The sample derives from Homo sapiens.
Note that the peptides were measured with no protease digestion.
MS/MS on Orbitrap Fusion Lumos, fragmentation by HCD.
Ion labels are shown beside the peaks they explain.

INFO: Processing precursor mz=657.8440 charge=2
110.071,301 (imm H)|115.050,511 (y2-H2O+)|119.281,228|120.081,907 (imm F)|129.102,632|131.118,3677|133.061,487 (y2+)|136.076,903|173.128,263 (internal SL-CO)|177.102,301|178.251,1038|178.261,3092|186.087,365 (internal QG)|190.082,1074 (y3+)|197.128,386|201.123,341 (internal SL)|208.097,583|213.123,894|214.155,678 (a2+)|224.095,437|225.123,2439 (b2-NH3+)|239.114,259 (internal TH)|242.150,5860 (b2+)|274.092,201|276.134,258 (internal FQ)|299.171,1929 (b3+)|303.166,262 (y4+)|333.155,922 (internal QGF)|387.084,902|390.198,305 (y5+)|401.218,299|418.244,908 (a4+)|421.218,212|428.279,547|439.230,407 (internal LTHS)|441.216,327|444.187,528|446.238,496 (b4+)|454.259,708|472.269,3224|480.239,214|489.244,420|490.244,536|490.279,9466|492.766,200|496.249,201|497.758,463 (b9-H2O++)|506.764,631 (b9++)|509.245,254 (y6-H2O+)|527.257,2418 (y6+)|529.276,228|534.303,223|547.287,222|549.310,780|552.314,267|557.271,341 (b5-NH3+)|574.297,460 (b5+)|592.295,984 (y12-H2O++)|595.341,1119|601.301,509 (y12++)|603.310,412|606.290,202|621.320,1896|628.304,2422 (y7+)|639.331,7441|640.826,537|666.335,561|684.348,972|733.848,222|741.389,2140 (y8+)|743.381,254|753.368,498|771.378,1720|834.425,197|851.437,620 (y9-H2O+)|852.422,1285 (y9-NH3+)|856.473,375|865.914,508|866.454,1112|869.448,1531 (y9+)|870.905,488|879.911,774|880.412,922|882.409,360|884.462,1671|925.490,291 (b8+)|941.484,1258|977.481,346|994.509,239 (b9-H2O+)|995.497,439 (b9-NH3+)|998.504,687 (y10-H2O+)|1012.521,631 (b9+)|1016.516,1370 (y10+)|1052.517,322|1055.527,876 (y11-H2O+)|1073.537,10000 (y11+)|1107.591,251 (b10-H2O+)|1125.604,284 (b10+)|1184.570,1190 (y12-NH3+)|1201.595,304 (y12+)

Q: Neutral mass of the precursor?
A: Mass (neutral) 1313.673 Da, computed as (m/z − 1.00728) × 2.

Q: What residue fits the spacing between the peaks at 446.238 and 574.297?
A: The distance between the peaks is 128.059, which fits the residue mass of glutamine (Q), 128.059.

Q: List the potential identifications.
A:
- LQGFQLTHSLGGG [near certain]

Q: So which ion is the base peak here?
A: m/z 1073.537 is y11+: the last 11 residues (GFQLTHSLGGG), charge 1+.

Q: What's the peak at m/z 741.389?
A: m/z 741.389 = y8+; the last 8 residues (LTHSLGGG), charge 1+.